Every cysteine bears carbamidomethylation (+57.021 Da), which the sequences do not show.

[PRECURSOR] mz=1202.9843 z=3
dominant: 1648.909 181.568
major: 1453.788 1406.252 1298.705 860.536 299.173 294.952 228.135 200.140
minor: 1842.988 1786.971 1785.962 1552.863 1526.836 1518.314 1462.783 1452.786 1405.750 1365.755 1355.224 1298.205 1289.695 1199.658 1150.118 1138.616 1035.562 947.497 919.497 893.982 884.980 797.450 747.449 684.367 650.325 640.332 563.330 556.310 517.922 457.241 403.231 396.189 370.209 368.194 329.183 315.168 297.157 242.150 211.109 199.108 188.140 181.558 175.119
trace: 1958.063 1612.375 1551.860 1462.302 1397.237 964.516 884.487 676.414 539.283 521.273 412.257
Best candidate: NLSAK(+42.01)QITNPTVLDNLGHPVSGGLYDLALGAFLR
Reliability: 99%
Theoretical neutral mass: 3605.9206 Da
Source protein: DNA-directed RNA polymerase I subunit RPA190 (RPA190, P10964)
Residues: 26-59
Fragment assignments:
y1 175.12
int PT 199.11
a2 200.14
b2-NH3 211.11
b2 228.14
int AK(+42.01) 242.15
b3-H2O 297.16
int K(+42.01)Q 299.17
b3 315.17
int SAK(+42.01) 329.18
b4-H2O 368.19
int AK(+42.01)Q 370.21
int K(+42.01)QI 412.26
int SAK(+42.01)Q 457.24
b5-NH3 539.28
b5 556.31
y5 563.33
int PTVLDN 640.33
y6 676.41
b6 684.37
y7 747.45
b7 797.45
y8 860.54
y17-H2O^2+ 884.49
y17-NH3^2+ 884.98
y20^2+ 1035.56
y10 1138.62
b22^2+ 1150.12
y25-NH3^2+ 1289.70
y25^2+ 1298.21
y26^2+ 1355.22
y13 1365.76
y27-NH3^2+ 1397.24
y27^2+ 1405.75
y27^2+ 13C 1406.25
y14 1452.79
y28-NH3^2+ 1453.79
y28^2+ 1462.30
y15 1551.86
y15 13C 1552.86
y16 1648.91
y17 1785.96
y17 13C 1786.97
y18 1842.99

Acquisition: The sample derives from Saccharomyces cerevisiae. Bead-beating lysis, reduction/alkylation, LysC digestion (or Sulfo-NHS acetylation plus trypsin for Lys variants), C18 stage-tip desalting; C18 nanoLC 95-min gradient, Orbitrap Eclipse data-dependent HCD MS/MS. The peptides result from digestion with trypsin. The peptide ions were fragmented by HCD; the mass spectrometer was Orbitrap Eclipse.